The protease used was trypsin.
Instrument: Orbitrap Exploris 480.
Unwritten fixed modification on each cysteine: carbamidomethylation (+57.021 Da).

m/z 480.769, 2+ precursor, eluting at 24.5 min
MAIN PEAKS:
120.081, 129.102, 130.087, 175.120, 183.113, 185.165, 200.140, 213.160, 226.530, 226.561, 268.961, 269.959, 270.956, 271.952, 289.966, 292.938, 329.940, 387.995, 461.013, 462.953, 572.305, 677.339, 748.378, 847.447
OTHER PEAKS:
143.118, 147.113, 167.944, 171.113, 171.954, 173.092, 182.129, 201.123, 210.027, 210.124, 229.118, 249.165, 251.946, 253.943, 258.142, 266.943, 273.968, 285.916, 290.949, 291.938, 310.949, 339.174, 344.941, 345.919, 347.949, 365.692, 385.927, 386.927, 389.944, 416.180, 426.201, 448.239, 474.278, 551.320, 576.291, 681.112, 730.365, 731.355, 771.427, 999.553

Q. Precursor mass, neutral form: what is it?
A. Taking the proton mass 1.00728 off the m/z and then multiplying by 2 gives 959.523 Da.

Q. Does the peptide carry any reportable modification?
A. Modifications to report: none.

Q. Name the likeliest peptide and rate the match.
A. LVATQCLR
Conf.: 0.99
Other contenders: none close

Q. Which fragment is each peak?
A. y6 (748.378); a2 (185.165); b2 (213.160); y5 (677.339); y7 (847.447); y1 (175.120); y4 (576.291); y6-H2O (730.365); y3 (448.239); y6-H2O²⁺ (365.692); y6-NH3 (731.355); y5²⁺ (339.174)

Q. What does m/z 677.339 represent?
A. At m/z 677.339: y5, corresponding to the last 5 residues (TQCLR), charge 1+.

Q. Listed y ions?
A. y1, y3, y4, y5, y6 and y7.